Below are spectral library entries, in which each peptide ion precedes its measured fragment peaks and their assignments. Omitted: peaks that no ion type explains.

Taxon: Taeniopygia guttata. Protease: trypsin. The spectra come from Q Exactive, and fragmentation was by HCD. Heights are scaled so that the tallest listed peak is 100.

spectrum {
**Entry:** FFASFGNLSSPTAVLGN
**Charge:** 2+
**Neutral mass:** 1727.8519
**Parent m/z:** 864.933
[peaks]
mz 120.081 rel_int 100 id F immonium;
mz 133.061 rel_int 44 id y1;
mz 143.118 rel_int 19 id int(AV-CO);
mz 171.113 rel_int 68 id int(AV);
mz 173.056 rel_int 24 id y2-NH3;
mz 181.096 rel_int 45 id int(PT-H2O);
mz 185.165 rel_int 28 id int(VL-CO);
mz 190.083 rel_int 23 id y2;
mz 199.109 rel_int 9 id int(PT);
mz 213.159 rel_int 25 id int(VL);
mz 252.135 rel_int 30 id int(PTA-H2O);
mz 267.149 rel_int 72 id a2;
mz 270.145 rel_int 25 id int(PTA);
mz 286.139 rel_int 58 id y3-NH3;
mz 295.144 rel_int 65 id b2;
mz 303.166 rel_int 48 id y3;
mz 319.140 rel_int 13 id int(FGN);
mz 341.218 rel_int 16 id int(AVLG);
mz 357.175 rel_int 13 id int(SPTA);
mz 366.180 rel_int 28 id b3;
mz 369.214 rel_int 25 id int(PTAV);
mz 385.209 rel_int 7 id y4-NH3;
mz 402.235 rel_int 7 id y4;
mz 435.201 rel_int 18 id b4-H2O;
mz 453.212 rel_int 15 id b4;
mz 456.244 rel_int 28 id y5-NH3;
mz 482.295 rel_int 13 id int(PTAVL);
mz 582.270 rel_int 15 id b5-H2O;
mz 600.280 rel_int 5 id b5;
mz 654.349 rel_int 15 id y7-NH3;
mz 657.307 rel_int 5 id b6;
mz 671.369 rel_int 7 id y7;
mz 754.321 rel_int 7 id b7-NH3;
mz 771.347 rel_int 15 id b7;
mz 867.406 rel_int 15 id b8-NH3;
mz 884.432 rel_int 24 id b8;
mz 953.456 rel_int 6 id b9-H2O;
mz 954.439 rel_int 6 id b9-NH3;
mz 971.456 rel_int 6 id b9;
mz 1040.492 rel_int 29 id b10-H2O;
mz 1041.475 rel_int 18 id b10-NH3;
mz 1058.494 rel_int 16 id b10;
mz 1238.577 rel_int 14 id b12-H2O;
mz 1309.615 rel_int 5 id b13-H2O;
mz 1310.615 rel_int 6 id b13-NH3;
mz 1327.611 rel_int 7 id b13
}
Conf.: 0.99

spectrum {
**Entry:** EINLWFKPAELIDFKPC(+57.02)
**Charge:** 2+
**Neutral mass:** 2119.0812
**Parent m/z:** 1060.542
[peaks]
mz 159.091 rel_int 12 id W immonium;
mz 179.049 rel_int 17 id y1;
mz 199.181 rel_int 13 id int(LI-CO);
mz 200.139 rel_int 28 id int(IN-CO);
mz 215.139 rel_int 12 id a2;
mz 227.175 rel_int 14 id int(LI);
mz 228.134 rel_int 23 id int(IN);
mz 243.134 rel_int 8 id b2;
mz 276.101 rel_int 100 id y2;
mz 276.170 rel_int 13 id int(FK);
mz 298.140 rel_int 7 id int(PAE);
mz 339.166 rel_int 17 id b3-H2O;
mz 357.176 rel_int 30 id b3;
mz 404.194 rel_int 11 id y3;
mz 411.225 rel_int 11 id int(PAEL);
mz 442.265 rel_int 7 id a4;
mz 452.248 rel_int 8 id b4-H2O;
mz 470.260 rel_int 20 id b4;
mz 524.304 rel_int 6 id int(PAELI);
mz 551.265 rel_int 12 id y4;
mz 638.327 rel_int 8 id b5-H2O;
mz 639.333 rel_int 10 id int(PAELID);
mz 656.342 rel_int 13 id b5;
mz 666.287 rel_int 6 id y5;
mz 775.413 rel_int 6 id a6;
mz 803.407 rel_int 11 id b6;
mz 914.499 rel_int 23 id b15-NH3++;
mz 1317.682 rel_int 7 id y11;
mz 1464.741 rel_int 8 id y12;
mz 1569.818 rel_int 11 id b13;
mz 1845.011 rel_int 12 id b15
}
Conf.: 0.99

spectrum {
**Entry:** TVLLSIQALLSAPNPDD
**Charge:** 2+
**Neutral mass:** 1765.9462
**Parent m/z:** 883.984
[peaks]
mz 169.097 rel_int 2 id int(AP);
mz 173.129 rel_int 11 id a2;
mz 184.108 rel_int 4 id int(PN-CO);
mz 185.092 rel_int 6 id int(PD-CO);
mz 185.165 rel_int 2 id int(VL-CO);
mz 199.181 rel_int 6 id int(LL-CO);
mz 201.123 rel_int 19 id b2;
mz 212.103 rel_int 30 id int(PN);
mz 213.087 rel_int 22 id int(PD);
mz 213.159 rel_int 4 id int(VL);
mz 227.176 rel_int 5 id int(LL);
mz 242.150 rel_int 3 id int(IQ);
mz 249.072 rel_int 5 id y2;
mz 283.140 rel_int 4 id int(APN);
mz 296.197 rel_int 6 id b3-H2O;
mz 313.187 rel_int 5 id int(IQA);
mz 314.208 rel_int 17 id b3;
mz 328.113 rel_int 7 id y3-H2O;
mz 329.182 rel_int 4 id int(SIQ);
mz 346.124 rel_int 100 id y3;
mz 400.219 rel_int 3 id int(SIQA);
mz 409.281 rel_int 2 id b4-H2O;
mz 424.183 rel_int 7 id int(PNPD);
mz 426.271 rel_int 2 id int(IQAL);
mz 427.290 rel_int 5 id b4;
mz 460.165 rel_int 7 id y4;
mz 496.314 rel_int 11 id b5-H2O;
mz 514.325 rel_int 4 id b5;
mz 540.192 rel_int 4 id y5-NH3;
mz 557.220 rel_int 49 id y5;
mz 609.395 rel_int 7 id b6-H2O;
mz 628.256 rel_int 12 id y6;
mz 808.498 rel_int 10 id b8-H2O;
mz 826.506 rel_int 10 id b8;
mz 828.373 rel_int 3 id y8;
mz 921.580 rel_int 7 id b9-H2O;
mz 939.594 rel_int 4 id b9
}
Conf.: 0.99